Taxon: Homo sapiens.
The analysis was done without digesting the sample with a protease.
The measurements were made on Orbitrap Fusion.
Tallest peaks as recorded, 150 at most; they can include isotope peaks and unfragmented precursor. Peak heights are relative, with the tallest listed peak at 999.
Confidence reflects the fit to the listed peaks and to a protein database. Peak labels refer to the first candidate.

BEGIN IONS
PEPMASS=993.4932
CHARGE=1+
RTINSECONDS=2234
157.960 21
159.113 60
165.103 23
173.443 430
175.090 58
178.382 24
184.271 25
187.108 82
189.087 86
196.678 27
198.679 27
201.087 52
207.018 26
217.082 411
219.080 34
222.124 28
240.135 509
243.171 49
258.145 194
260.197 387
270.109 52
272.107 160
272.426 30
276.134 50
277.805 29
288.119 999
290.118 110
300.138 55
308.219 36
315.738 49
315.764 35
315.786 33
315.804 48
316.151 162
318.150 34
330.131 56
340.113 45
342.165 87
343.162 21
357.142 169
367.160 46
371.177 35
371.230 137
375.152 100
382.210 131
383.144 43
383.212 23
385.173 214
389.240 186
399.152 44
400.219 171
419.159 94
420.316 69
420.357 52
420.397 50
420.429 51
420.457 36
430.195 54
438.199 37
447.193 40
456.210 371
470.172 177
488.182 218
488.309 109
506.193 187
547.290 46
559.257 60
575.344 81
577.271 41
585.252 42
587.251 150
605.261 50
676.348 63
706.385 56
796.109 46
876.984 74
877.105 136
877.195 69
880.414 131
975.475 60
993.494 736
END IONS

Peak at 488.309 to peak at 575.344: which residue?
The spacing of 87.035 matches serine (S), whose residue mass is 87.032.

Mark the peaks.
y2: 260.197
y3: 389.240
y4: 488.309
y5: 575.344
y6: 706.385
b2: 217.082
b3: 288.119
b4: 419.159
b5: 506.193
b6: 605.261
y3-H2O: 371.230
b5-H2O: 488.182
b6-H2O: 587.251
a2: 189.087
p-H2O: 975.475
p: 993.494
internal AMS-H2O: 272.107
internal AMS: 290.118
internal MSV-H2O: 300.138
internal SVE: 316.151
internal MSV: 318.150
internal MSVE: 447.193

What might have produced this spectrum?
SEAMSVEKI
Est. probability: 0.99